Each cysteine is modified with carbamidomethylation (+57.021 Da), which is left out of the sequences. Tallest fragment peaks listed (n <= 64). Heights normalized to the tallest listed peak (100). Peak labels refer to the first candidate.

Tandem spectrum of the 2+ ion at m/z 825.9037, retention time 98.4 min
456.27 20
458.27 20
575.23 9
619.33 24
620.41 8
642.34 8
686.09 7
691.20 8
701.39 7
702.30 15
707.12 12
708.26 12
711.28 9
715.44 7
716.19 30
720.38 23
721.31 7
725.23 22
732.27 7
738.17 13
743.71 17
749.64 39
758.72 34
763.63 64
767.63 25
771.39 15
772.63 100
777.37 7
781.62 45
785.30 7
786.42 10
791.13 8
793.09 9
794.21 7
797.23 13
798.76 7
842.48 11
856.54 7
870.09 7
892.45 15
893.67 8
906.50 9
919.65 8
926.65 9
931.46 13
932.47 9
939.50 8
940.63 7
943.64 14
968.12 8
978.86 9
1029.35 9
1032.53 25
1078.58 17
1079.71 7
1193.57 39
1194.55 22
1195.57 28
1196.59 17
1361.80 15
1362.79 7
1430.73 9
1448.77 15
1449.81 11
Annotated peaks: y_5 = 458.27, y_9 = 931.46, y_10 +T = 1032.53, y_11 +Y = 1195.57, b_4 = 456.27, b_5 +Y = 619.33, b_6 +T = 720.38, b_7 +G = 777.37, b_8 +D = 892.45, b_9 +W = 1078.58, b_10 +D = 1193.57, b_12 +PA = 1361.80, b_13 +S = 1448.77, b_14++ +I = 781.62, y_8-H2O = 856.54, b_13-H2O = 1430.73, b_5 13C = 620.41, b_6 13C = 721.31, y_9 13C = 932.47, b_9 13C = 1079.71, b_10 13C = 1194.55, y_11 13C = 1196.59, b_12 13C = 1362.79, b_13 13C = 1449.81
Possible identities:
#1 DKLVYTGDWDPASIA (prob. 99%)
Calculated mass: 1649.7937 Da; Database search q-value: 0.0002; Precursor neutral mass: 1649.793 Da; Order not shown by the fragments: D1-V4, P11-A12

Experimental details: Species: Schizosaccharomyces pombe OY26. Sample details: strain: oy26; material: whole cell lysate; extract: in-gel digest with AspN. Proteolysis: Asp-N. Acquisition: CID on LTQ Orbitrap Elite. Fragment tolerance: 0.5 m/z.